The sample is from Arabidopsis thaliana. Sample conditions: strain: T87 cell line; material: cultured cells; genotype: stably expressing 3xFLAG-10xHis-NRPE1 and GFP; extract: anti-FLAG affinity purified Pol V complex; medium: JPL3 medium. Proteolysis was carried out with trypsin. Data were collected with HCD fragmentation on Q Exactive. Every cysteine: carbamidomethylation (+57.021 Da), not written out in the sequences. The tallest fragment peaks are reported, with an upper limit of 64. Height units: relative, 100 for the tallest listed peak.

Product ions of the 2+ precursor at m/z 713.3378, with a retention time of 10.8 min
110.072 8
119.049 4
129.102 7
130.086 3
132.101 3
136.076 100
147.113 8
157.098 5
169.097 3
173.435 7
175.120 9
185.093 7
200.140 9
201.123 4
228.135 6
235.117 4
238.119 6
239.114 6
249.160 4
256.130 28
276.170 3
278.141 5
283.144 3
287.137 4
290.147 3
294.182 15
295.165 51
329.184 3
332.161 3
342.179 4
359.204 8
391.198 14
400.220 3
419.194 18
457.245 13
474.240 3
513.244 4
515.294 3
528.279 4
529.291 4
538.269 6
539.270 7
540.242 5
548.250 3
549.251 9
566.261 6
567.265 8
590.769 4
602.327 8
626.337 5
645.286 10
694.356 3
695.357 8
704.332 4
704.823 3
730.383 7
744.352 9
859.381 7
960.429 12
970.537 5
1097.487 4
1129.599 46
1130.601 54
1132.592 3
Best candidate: NLTHTDVPEEDR [near certain]
Formula: C58H92N18O24
Calculated monoisotopic mass: 1424.6532 Da
Observed mass: 1424.661 Da
Specificity: one end was not made by the enzyme
Assignments:
y1 +R 175.120
y2 +D 290.147
y3 +E 419.194
y5 +PE 645.286
y6 +V 744.352
y7 +D 859.381
y8 +T 960.429
y9 +H 1097.487
y9++ 549.251
b2 +NL 228.135
b3 +T 329.184
b7++ 391.198
y9-H2O++ 540.242
y10-H2O++ 590.769
a2 200.140
p-H2O++ 704.332
p-NH3++ 704.823
immonium H 110.072